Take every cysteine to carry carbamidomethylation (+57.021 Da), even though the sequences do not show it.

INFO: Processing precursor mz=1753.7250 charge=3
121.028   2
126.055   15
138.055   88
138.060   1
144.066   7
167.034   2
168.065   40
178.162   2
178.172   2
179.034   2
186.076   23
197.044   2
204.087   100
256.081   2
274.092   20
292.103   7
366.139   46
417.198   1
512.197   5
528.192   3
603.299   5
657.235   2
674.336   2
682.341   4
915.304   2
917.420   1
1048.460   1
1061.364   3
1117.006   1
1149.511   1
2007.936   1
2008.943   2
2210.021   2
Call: no confident match
Measured neutral mass: 5258.153 Da

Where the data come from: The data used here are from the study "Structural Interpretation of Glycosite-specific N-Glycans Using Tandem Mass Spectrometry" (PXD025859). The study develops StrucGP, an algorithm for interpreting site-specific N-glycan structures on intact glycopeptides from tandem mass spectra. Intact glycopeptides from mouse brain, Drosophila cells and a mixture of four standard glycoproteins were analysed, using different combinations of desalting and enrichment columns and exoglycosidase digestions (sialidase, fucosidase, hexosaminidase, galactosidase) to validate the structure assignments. Experimental condition: organism: Mus musculus; material: brain; treatment: untreated; extract: C18 desalting, MAX then HILIC glycopeptide enrichment. Peptides were produced with trypsin as the protease. Peptides were fragmented with HCD and the spectra were recorded on Orbitrap Fusion Lumos.